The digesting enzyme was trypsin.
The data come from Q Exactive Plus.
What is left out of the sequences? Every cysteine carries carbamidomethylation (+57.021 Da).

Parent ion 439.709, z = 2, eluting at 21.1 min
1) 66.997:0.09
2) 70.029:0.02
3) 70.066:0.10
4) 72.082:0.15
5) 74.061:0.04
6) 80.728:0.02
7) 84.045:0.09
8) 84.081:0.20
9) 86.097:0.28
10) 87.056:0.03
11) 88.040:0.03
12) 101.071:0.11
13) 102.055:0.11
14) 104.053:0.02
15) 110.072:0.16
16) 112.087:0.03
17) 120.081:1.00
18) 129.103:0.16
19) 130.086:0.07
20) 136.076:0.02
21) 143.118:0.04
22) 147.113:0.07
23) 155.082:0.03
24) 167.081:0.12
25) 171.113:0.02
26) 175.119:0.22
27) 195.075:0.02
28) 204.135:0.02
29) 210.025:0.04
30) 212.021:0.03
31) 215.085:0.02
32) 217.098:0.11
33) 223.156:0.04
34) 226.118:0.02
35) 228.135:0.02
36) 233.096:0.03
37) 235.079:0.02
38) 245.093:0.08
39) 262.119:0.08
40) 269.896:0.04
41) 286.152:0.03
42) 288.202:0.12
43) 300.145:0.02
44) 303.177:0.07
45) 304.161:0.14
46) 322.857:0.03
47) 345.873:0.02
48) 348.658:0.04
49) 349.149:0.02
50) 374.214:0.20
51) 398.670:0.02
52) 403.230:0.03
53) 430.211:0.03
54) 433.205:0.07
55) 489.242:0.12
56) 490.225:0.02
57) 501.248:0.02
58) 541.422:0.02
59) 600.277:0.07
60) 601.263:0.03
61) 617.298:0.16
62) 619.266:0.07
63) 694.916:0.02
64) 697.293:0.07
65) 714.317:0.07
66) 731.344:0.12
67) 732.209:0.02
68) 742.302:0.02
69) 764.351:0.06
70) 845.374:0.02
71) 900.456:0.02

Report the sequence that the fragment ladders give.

From precursor m/z 439.709 and charge 2+, the neutral mass comes to 877.403 Da.

The y-ion series, read from the C-terminus, with a start of 19.018 (water plus a proton):
y1 175.119: +156.101 = R
y2 303.177: +128.058 = Q
y3 374.214: +71.037 = A
y4 489.242: +115.028 = D
y5 617.298: +128.056 = Q
y6 731.344: +114.046 = N
The gap from the last y ion to the whole peptide (MH+) is 147.07, which corresponds to F

matched_peptide = FNQDAQR; calculated_mass = 877.404 Da.

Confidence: firm
Ions assigned: {"84.045": "Q-17 immonium", "87.056": "N immonium", "88.040": "D immonium", "101.071": "Q immonium", "112.087": "R-17 immonium", "120.081": "F immonium", "175.119": "y1", "245.093": "b2-17", "262.119": "b2", "286.152": "y2-17", "303.177": "y2", "374.214": "y3", "489.242": "y4", "600.277": "y5-17", "617.298": "y5", "714.317": "y6-17", "731.344": "y6"}